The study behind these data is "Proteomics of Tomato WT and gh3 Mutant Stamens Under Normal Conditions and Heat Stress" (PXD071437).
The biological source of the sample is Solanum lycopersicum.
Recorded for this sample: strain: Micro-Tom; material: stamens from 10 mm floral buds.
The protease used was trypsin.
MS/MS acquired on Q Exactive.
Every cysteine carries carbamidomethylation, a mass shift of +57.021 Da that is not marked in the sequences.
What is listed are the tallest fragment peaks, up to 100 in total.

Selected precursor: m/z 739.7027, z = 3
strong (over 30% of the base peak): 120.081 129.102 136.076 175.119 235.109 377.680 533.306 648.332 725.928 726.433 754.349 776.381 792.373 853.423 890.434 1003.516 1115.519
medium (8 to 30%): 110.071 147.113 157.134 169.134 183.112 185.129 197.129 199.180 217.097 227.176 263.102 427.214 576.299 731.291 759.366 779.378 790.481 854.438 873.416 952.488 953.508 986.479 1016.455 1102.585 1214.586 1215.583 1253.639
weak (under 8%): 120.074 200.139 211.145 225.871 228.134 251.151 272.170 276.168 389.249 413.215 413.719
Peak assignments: y1 175.119, y2 276.168, y3 389.249, y5 533.306, y6 648.332, y7 776.381, y8 890.434, y9 1003.516, y10 1102.585, b2 263.102, b8 1016.455, b9 1115.519, b10 1214.586, y7-NH3 759.366, y8-NH3 873.416, a2 235.109, int. LN-CO 200.139, int. LN 228.134, int. HL 251.151, int. PYEHLN 754.349, imm(H) 110.071, imm(F) 120.081, imm(Y) 136.076, b10 iso1 1215.583
Peptide: FDPYEHLNVVLNQDGSITR [secure, 99%]
Mods: none; Error: +0.0 ppm; Cleavages seen: 11 of 18; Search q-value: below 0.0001; Organism: Solanum lycopersicum; Order not fixed by the main ion series: F1-D2, P3-N8, G15-S16